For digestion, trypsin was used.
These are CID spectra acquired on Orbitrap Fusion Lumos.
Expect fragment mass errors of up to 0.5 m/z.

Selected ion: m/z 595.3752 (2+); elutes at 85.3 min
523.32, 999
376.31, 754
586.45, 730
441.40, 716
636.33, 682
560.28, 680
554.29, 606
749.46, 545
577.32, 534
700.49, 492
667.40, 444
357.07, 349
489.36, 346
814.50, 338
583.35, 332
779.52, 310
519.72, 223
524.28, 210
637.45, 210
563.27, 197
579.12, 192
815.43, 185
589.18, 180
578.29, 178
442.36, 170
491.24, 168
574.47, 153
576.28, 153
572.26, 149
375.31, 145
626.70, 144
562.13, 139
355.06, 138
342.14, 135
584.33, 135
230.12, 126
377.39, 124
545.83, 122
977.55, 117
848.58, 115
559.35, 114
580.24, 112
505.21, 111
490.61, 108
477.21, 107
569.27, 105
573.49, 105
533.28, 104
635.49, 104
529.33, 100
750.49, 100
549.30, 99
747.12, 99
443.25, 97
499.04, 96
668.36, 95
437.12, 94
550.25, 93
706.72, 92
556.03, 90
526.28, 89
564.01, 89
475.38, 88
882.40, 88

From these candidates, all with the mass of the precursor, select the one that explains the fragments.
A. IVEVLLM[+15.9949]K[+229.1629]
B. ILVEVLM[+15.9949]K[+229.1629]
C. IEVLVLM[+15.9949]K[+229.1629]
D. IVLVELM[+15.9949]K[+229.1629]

A fits best.

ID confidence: 0.99
Assigned peaks:
| m/z | ion |
|---|---|
| 523.32 | y2 |
| 376.31 | y1 |
| 586.45 | precursor-18(2+) |
| 441.40 | b4 |
| 636.33 | y3 |
| 554.29 | b5 |
| 749.46 | y4 |
| 667.40 | b6 |
| 489.36 | y6(2+) |
| 814.50 | b7 |
| 524.28 | y2 M+1 |
| 637.45 | y3 M+1 |
| 815.43 | b7 M+1 |
| 442.36 | b4 M+1 |
| 375.31 | y4(2+) |
| 342.14 | b3 |
| 377.39 | y1 M+1 |
| 977.55 | y6 |
| 848.58 | y5 |
| 750.49 | y4 M+1 |
| 668.36 | b6 M+1 |